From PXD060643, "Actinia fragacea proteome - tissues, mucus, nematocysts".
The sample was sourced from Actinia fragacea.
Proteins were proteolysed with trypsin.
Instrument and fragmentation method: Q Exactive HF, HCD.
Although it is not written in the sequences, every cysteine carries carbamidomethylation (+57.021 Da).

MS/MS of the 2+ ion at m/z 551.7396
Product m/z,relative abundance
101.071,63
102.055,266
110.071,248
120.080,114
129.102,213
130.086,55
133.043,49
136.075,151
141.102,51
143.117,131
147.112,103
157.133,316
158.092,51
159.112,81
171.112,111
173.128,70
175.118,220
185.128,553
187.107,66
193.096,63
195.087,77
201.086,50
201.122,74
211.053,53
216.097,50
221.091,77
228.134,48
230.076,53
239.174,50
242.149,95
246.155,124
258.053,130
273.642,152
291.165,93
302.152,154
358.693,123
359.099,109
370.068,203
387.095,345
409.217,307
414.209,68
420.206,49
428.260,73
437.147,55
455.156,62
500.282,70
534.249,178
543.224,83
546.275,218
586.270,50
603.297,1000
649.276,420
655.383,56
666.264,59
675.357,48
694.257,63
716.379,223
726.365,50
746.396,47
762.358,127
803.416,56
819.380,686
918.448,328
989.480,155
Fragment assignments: 175.12 y1, 246.16 y2, 409.22 y3, 546.28 y4, 273.64 y4 2+, 603.30 y5, 302.15 y5 2+, 716.38 y6, 358.69 y6 2+, 258.05 b2, 387.10 b3, 694.26 b6, 158.09 y1-NH3, 586.27 y5-NH3, 414.21 y7-H2O 2+, 370.07 b3-NH3, 133.04 a1, 359.10 a3, 666.26 a6, 543.22 prec-NH3 2+, 143.12 int IG-CO, 171.11 int IG, 195.09 int GH, 102.06 imm(E), 110.07 imm(H), 136.08 imm(Y)
Leading candidate: CN(-nh3)EIGHYAR, probability 0.75
Observed mass: 1101.465 Da